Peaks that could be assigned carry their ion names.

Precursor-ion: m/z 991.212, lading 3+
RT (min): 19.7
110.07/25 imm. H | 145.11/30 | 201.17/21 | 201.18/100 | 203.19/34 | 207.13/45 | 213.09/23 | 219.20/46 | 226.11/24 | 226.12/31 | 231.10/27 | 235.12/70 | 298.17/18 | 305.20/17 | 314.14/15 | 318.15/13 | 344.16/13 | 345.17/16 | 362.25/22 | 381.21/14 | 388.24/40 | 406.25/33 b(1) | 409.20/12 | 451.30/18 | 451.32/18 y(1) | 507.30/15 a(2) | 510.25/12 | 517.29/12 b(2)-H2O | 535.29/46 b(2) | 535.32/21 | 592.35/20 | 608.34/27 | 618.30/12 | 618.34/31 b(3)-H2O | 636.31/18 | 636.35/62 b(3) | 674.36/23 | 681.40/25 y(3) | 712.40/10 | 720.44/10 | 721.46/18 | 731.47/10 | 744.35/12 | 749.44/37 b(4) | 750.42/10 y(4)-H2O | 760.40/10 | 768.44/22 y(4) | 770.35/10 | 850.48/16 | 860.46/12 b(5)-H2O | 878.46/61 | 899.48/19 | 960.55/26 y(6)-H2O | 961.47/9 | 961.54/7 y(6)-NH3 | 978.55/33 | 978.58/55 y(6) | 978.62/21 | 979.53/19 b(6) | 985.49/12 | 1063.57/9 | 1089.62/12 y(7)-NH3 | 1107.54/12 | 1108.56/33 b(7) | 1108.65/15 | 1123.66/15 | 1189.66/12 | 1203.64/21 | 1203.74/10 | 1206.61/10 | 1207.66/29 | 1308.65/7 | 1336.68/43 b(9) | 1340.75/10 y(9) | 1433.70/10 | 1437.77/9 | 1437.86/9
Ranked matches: {"[+304.2054]-TETIETEVEPTPHPQPLSTEK[+304.2054]": "98%"}
PTMs: an iTRAQ 8-plex tag on the N-terminus and an iTRAQ 8-plex tag on K21; Formula: C116[13C]14H211N31[15N]2O45; Monoisotopic mass: 2970.5647 Da; Matched intensity: 31%; Cleavages seen: 12 of 20; Precursor neutral mass: 2970.614 Da; Stretches of unproven order: E5-T6, V8-E9, P10-P12, H13-Q15, P16-L17, T19-E20

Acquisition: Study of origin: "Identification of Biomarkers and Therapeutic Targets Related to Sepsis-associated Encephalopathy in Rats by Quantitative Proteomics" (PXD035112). The sample material stems from Rattus norvegicus. Conditions of this sample: strain: Sprague-Dawley; material: whole brain tissue; time: 24 h after surgery; mixed groups: cecal ligation and puncture sepsis and sham surgery. The proteins had been digested by trypsin. Which instrument? TripleTOF 5600.